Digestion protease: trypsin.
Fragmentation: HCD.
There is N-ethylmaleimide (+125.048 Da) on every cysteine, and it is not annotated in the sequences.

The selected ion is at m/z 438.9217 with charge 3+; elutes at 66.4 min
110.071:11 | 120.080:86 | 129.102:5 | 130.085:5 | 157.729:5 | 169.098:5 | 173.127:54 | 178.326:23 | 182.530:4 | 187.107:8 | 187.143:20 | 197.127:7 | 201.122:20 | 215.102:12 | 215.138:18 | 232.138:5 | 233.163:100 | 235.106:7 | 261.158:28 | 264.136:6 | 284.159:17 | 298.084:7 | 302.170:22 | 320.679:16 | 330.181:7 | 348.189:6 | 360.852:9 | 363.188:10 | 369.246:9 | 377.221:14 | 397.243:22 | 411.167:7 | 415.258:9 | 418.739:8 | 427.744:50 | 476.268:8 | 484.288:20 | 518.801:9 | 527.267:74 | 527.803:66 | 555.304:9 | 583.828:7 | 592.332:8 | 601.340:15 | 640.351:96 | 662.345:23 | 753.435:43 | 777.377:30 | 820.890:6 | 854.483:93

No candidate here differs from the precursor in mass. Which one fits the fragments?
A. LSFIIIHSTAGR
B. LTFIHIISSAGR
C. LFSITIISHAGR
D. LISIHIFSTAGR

Answer: C
b and y ion matches: 7 for A, 3 for B, 14 for C and 2 for D.

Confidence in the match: 0.99
Interpreted peaks: 232.138: y2, 527.267: y5, 264.136: y5(2+), 640.351: y6, 320.679: y6(2+), 753.435: y7, 377.221: y7(2+), 854.483: y8, 427.744: y8(2+), 484.288: y9(2+), 527.803: y10(2+), 601.340: y11(2+), 261.158: b2, 348.189: b3, 418.739: y8-18(2+), 518.801: y10-18(2+), 592.332: y11-18(2+), 330.181: b3-18, 233.163: a2, 173.127: int(SI-28), 187.143: int(IT-28), 197.127: int(IT-18), 201.122: int(SI), 215.138: int(IT), 235.106: int(FS), 284.159: int(SIT-18), 302.170: int(SIT), 110.071: immonium H, 120.080: immonium F